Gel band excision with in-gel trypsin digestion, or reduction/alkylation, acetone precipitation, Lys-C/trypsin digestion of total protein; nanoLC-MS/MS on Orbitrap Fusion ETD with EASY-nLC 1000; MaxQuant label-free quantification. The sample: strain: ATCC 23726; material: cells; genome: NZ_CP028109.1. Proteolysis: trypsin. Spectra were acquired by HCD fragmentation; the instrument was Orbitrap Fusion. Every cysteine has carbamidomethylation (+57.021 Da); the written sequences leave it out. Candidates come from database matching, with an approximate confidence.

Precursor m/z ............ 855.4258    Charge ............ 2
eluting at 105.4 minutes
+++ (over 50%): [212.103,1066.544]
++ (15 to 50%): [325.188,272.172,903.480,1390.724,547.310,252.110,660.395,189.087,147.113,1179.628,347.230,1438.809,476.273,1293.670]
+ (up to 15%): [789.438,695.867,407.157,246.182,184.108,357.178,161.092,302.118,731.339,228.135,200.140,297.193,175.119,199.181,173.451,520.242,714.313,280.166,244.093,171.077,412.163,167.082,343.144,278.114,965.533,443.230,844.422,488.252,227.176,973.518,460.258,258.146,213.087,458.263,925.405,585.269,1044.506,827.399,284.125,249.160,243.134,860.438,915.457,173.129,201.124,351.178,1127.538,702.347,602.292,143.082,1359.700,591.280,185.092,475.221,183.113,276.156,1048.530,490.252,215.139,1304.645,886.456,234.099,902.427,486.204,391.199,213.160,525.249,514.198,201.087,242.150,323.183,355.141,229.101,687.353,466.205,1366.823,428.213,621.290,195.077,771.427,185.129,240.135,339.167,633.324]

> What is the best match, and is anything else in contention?
TSMPNIYNELAETVK
Confidence: high, 99%
Could also be: n/a

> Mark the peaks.
y9 (1066.544); int. PNI (325.188); y8 (903.480); y12 (1390.724); y5 (547.310); y6 (660.395); b2 (189.087); y1 (147.113); y10 (1179.628); y3 (347.230); y4 (476.273); y11 (1293.670); y7 (789.438); y12++ (695.867); int. YNE (407.157); y2 (246.182); int. NEL (357.178); a2 (161.092); b3-H2O (302.118); int. PNIYNE (731.339); int. IYNE (520.242); b2-H2O (171.077); int. MPN (343.144); int. PNIY (488.252); y4-H2O (458.263); int. PNIYN (602.292); y9-H2O (1048.530); y8-NH3 (886.456); int. NIY (391.199); b5-NH3 (514.198); y12-NH3++ (687.353); int. NELA (428.213); y7-H2O (771.427); int. NEL-H2O (339.167)

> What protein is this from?
Pyruvate, phosphate dikinase (ppdK, D5RDT8), residues 277 to 291.

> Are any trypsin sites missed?
None were missed.